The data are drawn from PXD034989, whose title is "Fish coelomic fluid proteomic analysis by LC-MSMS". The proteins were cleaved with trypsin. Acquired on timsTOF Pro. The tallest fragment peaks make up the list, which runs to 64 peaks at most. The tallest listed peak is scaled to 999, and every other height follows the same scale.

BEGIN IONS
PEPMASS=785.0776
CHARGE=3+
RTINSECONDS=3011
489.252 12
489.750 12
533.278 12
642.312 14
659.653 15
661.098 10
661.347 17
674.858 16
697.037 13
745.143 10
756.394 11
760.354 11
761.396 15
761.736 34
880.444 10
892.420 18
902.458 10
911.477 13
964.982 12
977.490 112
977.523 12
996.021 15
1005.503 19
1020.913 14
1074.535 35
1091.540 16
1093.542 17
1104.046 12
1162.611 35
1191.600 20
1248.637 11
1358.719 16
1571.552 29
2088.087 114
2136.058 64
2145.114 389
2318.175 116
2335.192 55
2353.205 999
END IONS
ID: AHGPGLQSSGLSVGKPAEFTVDAK, probability 99%
Mods: none | Formula: C103H165N29O34 | Monoisotopic mass: 2352.2074 Da | Intensity explained: 84% | Bonds covered: 14 of 23 | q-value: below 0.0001 | Precursor neutral mass: 2352.211 Da | Residues the ladder does not order: G5-L6, S8-G10, S12-V13, A17-D22
Annotated peaks: 489.252 (y9++); 489.750 (y9++ M+1); 533.278 (b6); 661.347 (b7); 674.858 (y13++); 761.396 (y23+++); 761.736 (y23+++ M+1); 880.444 (y8); 892.420 (b10); 902.458 (b19-NH3++); 977.490 (y9); 996.021 (y20++); 1005.503 (b11); 1074.535 (b12-H2O); 1104.046 (b23++); 1162.611 (y11); 1191.600 (b13); 1248.637 (b14); 1358.719 (b15-H2O); 2088.087 (y21); 2136.058 (b22); 2145.114 (y22); 2353.205 (p)